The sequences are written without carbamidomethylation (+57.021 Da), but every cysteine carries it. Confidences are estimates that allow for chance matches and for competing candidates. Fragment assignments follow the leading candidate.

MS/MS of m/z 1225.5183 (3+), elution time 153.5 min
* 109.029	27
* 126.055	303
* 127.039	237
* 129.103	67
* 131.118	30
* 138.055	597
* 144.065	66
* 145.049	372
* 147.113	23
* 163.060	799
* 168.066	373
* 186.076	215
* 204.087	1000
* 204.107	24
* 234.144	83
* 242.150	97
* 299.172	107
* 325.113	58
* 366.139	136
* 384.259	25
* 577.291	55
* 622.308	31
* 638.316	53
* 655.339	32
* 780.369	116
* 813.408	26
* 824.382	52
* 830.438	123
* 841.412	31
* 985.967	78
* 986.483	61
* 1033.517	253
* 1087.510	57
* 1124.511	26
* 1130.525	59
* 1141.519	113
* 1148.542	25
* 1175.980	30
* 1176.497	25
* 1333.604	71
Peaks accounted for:
147.113	y1
234.144	y2
577.291	y6
830.438	y9
1130.525	y12
780.369	y15²⁺
242.150	b2
299.172	b3
655.339	b6
841.412	b7
1141.519	b10
129.103	y1-H2O
813.408	y9-NH3
638.316	b6-NH3
824.382	b7-NH3
1124.511	b10-NH3
138.055	HexNAc fragment oxonium
144.065	HexNAc fragment oxonium
168.066	HexNAc-2H2O oxonium
186.076	HexNAc-H2O oxonium
204.087	HexNAc oxonium
366.139	HexHexNAc oxonium
985.967	Y0²⁺
1087.510	Y1²⁺
Peptide call: LQGLENWGQDPGVSAN[Glycan:HexNAc2Hex8]ASK at M+1
ID confidence: 90%
Chemical formula: C148H237N27O80
Monoisotopic mass: 3672.5307 Da
From protein: Pre-B-cell leukemia transcription factor-interacting protein 1 (PBXIP1, Q96AQ6)
Protein positions: 440-458
Species: Homo sapiens
Residues the ladder does not order: L1-Q2, E5-N6, G8-D10, P11-V13, S14-A17

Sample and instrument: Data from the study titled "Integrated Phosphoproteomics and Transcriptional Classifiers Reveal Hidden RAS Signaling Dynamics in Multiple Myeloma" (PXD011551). This sample is of Homo sapiens origin. Recorded for this sample: health: multiple myeloma; strain: MM.1S; extract: phosphopeptide enrichment (Fe3+-IMAC). Proteins were proteolysed with trypsin. Instrument = Q Exactive Plus; fragmentation = HCD.